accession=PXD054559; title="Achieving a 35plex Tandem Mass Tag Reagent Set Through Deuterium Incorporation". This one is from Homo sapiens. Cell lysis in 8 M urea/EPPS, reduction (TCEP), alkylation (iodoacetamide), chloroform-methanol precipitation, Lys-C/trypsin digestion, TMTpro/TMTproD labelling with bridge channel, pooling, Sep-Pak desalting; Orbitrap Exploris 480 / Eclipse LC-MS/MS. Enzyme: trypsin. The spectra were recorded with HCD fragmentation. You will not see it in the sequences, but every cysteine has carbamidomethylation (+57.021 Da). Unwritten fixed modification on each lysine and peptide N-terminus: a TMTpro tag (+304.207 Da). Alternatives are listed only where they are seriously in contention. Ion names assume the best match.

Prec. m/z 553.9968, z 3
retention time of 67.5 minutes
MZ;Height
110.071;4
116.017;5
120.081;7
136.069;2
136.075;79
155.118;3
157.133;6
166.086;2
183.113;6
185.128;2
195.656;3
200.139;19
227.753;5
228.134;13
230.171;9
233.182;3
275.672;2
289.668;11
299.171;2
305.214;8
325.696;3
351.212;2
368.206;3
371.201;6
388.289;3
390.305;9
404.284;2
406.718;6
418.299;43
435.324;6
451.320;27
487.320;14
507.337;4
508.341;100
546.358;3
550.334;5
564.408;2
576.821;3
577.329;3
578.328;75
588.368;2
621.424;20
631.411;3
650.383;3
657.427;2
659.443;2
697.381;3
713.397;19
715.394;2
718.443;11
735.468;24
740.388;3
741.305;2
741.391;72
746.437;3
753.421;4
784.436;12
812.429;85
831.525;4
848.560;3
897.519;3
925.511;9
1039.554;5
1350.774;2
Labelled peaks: imm(Y) (136.08), AI-CO internal (157.13), AI internal (185.13), IN-CO internal (200.14), IN internal (228.13), AIN internal (299.17), whole tag (305.21), a1 (390.31), b1 (418.30), y1 (451.32), y2 (508.34), a2 (550.33), b2 (578.33), y3 (621.42), a3 (713.40), y4-NH3 (718.44), y4 (735.47), b3 (741.39), a4 (784.44), b4 (812.43), y5-NH3 (831.53), a5 (897.52), b5 (925.51), b6 (1039.55)
Proposed peptide: ICYAINLGK (very high)
Chemical formula: C63[13C]14H128N14[15N]4O19S; Theoretical neutral mass: 1658.9675 Da; Precursor mass error: +0.6 ppm; Protein: DCC-interacting protein 13-beta (APPL2, Q8NEU8); Neutral mass: 1658.969 Da